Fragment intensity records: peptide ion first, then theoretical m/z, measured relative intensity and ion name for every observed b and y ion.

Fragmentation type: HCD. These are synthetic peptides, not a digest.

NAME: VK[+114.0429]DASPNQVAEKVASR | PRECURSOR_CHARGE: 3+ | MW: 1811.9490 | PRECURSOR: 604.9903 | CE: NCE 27
175.119;2 y1
280.679;2 y5²⁺
333.188;4 y3
342.214;11 b2
380.719;5 y7²⁺
413.706;4 b7²⁺
430.253;1 y8²⁺
432.257;7 y4
457.241;6 b3
477.736;8 b8²⁺
494.283;1 y9²⁺
527.270;5 b9²⁺
528.278;3 b4
551.304;1 y10²⁺
560.352;6 y5
562.788;2 b10²⁺
599.831;30 y11²⁺
615.310;12 b5
643.347;18 y12²⁺
678.865;18 y13²⁺
689.394;7 y6
736.379;100 y14²⁺
760.431;26 y7
826.405;4 b7
857.448;8 y15²⁺
859.500;9 y8
954.464;6 b8
987.558;3 y9
1053.532;1 b9
1198.654;2 y11

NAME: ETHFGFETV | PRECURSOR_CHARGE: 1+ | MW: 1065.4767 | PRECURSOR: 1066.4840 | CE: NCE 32
219.134;2 y2
348.177;1 y3
368.156;100 b3
515.225;27 b4
572.246;31 b5
699.335;7 y6
719.315;29 b6
836.394;27 y7
848.357;26 b7
937.441;5 y8
949.405;10 b8

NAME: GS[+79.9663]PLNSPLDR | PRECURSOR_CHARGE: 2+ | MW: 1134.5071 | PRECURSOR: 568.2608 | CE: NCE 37
175.119;45 y1
290.146;7 y2
403.230;3 y3
407.725;1 y7²⁺
456.251;5 y8²⁺
500.283;53 y4
587.315;56 y5
701.358;100 y6
814.442;64 y7
911.495;5 y8

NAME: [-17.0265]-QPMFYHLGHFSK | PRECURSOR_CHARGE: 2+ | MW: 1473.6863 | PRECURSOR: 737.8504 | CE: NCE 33
147.113;25 y1
209.092;12 b2
234.145;54 y2
340.133;100 b3
381.213;38 y3
413.222;6 y7²⁺
487.201;36 b4
494.754;8 y8²⁺
518.272;16 y4
547.747;31 b9²⁺
568.288;15 y9²⁺
575.294;42 y5
621.282;5 b10²⁺
633.808;7 y10²⁺
650.264;7 b5
664.798;12 b11²⁺
688.378;36 y6
787.323;44 b6
825.437;57 y7
900.407;19 b7
957.429;29 b8
988.500;28 y8
1094.488;30 b9
1135.568;7 y9
1241.556;9 b10
1266.609;4 y10

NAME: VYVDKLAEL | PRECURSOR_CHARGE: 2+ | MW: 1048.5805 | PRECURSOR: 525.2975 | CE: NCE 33
132.102;28 y1
261.145;4 y2
263.139;86 b2
332.182;3 y3
362.207;2 b3
459.750;2 b8²⁺
475.763;1 y8²⁺
477.234;3 b4
573.361;20 y5
605.329;2 b5
688.388;48 y6
718.413;7 b6
787.456;100 y7
789.451;8 b7
918.493;5 b8
950.519;26 y8

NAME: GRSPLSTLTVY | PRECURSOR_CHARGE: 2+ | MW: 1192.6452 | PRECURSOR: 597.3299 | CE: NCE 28
182.081;49 y1
214.130;3 b2
281.150;45 y2
301.162;3 b3
350.193;5 b7²⁺
382.197;7 y3
406.735;15 b8²⁺
457.259;55 b9²⁺
495.281;1 y4
506.793;14 b10²⁺
511.299;18 b5
598.331;18 b6
699.378;26 b7
812.462;49 b8
913.510;100 b9
1012.579;47 b10